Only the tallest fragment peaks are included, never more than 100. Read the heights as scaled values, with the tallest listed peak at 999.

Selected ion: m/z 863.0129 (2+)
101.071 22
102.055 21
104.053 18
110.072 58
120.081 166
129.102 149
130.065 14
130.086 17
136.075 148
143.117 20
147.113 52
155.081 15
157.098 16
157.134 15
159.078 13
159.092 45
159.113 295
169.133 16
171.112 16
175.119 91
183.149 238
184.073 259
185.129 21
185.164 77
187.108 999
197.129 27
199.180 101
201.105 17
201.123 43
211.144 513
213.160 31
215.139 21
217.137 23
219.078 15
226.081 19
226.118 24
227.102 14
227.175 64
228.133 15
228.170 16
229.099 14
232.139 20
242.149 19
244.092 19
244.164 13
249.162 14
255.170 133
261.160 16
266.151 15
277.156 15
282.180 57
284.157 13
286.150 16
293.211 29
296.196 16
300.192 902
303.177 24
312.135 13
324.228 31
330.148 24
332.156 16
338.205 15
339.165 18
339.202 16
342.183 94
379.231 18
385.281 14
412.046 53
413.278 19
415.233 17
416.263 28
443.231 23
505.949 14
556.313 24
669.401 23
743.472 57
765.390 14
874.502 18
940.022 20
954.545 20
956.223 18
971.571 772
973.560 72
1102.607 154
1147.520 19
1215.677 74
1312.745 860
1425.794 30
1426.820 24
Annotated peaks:
175.12 → y1
232.14 → y2
303.18 → y3
416.26 → y4
743.47 → y7
874.50 → y8
971.57 → y9
1102.61 → y10
1215.68 → y11
1312.75 → y12
187.11 → b2
300.19 → b3
413.28 → b4
286.15 → y3-NH3
954.55 → y9-NH3
282.18 → b3-H2O
159.11 → a2
385.28 → a4
157.13 → int(LA-CO)
183.15 → int(LP-CO)
185.13 → int(LA)
185.16 → int(VL-CO)
197.13 → int(TL-H2O)
199.18 → int(LL-CO)
201.11 → int(MP-CO)
211.14 → int(LP)
213.16 → int(VL)
215.14 → int(TL)
227.18 → int(LL)
229.10 → int(MP)
242.15 → int(LAG)
312.14 → int(PMT-H2O)
324.23 → int(LLP)
330.15 → int(PMT)
342.18 → int(PLM)
443.23 → int(PMTL)
556.31 → int(PMTLL)
669.40 → int(PMTLLL)
104.05 → imm M
Likeliest peptide: SVLLPLMPMTLLLAGR - 99%
Molecular formula: C79H141N19O19S2
Precursor error: +1.2 ppm
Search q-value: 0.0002
Species: Neurospora crassa
Precursor neutral mass: 1724.011 Da
Order not fixed by the main ion series: S1-V2, T10-L12

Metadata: organism=Neurospora crassa. Experimental condition: strain: FGSC 2489; genotype: wild type; medium: Vogel's salts, pre-grown on 2% sucrose; treatment: glucomannodextrins; dose: 2 mM; time: 2 minute. Protease for the digest: trypsin. Instrument for these spectra: Q Exactive.